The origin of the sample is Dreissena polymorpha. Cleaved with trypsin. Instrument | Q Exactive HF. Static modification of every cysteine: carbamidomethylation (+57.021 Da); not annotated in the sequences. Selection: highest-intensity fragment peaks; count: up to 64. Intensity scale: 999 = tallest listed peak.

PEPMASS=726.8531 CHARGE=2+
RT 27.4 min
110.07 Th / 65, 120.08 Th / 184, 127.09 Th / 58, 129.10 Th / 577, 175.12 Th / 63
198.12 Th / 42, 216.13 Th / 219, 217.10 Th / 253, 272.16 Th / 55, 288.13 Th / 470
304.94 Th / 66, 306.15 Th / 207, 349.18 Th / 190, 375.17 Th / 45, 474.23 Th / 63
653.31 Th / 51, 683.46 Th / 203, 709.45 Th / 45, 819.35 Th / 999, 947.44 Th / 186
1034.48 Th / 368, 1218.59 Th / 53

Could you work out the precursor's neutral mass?
Taking the proton mass 1.00728 off the m/z and then multiplying by 2 gives 1451.692 Da.

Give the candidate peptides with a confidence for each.
FSALSKPEEDSSR (prob. 99%)

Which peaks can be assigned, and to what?
175.12 y1+ | 349.18 y3+ | 819.35 y7+ | 947.44 y8+ | 474.23 y8++ | 1034.48 y9+ | 1218.59 y11+ | 653.31 y12++ | 306.15 b3+ | 217.10 b2-H2O+ | 288.13 b3-H2O+ | 198.12 int SK-H2O | 216.13 int SK | 272.16 int SAL | 120.08 immonium F